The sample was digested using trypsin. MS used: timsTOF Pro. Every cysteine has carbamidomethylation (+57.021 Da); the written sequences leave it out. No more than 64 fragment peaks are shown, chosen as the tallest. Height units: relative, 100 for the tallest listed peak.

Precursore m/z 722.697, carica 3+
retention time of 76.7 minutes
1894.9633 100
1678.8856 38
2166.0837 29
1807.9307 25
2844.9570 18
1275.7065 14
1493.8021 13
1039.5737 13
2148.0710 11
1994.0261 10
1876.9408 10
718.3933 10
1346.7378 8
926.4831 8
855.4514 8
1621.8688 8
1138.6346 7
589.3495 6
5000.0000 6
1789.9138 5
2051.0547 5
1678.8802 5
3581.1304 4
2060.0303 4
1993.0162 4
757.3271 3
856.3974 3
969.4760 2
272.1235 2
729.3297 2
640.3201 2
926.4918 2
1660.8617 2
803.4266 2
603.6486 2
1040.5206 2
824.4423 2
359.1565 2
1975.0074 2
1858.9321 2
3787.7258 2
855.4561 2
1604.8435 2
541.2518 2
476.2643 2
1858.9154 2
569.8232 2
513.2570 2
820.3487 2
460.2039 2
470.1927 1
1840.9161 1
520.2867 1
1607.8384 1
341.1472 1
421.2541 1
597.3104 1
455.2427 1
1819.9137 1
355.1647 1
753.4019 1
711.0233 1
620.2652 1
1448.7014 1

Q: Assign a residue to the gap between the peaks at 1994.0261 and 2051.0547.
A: Here the gap is 57.0286, a match for glycine (G) with its residue mass of 57.0215.

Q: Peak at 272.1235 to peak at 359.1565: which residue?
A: The gap comes to 87.0330. The residue that fits is serine (S), residue mass 87.0320.

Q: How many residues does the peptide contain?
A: 20 residues long.

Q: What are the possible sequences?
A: DGVSEGQFAHVLAHELMAVR, probability 99%

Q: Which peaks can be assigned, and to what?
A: y17+ at 1894.9633, y15+ at 1678.8856, p+ at 2166.0837, y16+ at 1807.9307, y11+ at 1275.7065, y13+ at 1493.8021, y9+ at 1039.5737, y18+ at 1994.0261, y17-H2O+ at 1876.9408, y6+ at 718.3933, y12+ at 1346.7378, y7+ at 855.4514, y14+ at 1621.8688, y10+ at 1138.6346, y5+ at 589.3495, y16-H2O+ at 1789.9138, y19+ at 2051.0547, b3+ at 272.1235, y8+ at 926.4918, y15-H2O+ at 1660.8617, b4+ at 359.1565, y14-NH3+ at 1604.8435, y4+ at 476.2643, y10++ at 569.8232, b8+ at 820.3487, b5-H2O+ at 470.1927, y9++ at 520.2867, b4-H2O+ at 341.1472, internal-AHVL at 421.2541, internal-FAHV at 455.2427, b14+ at 1448.7014

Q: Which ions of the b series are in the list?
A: b3, b4, b8 and b14.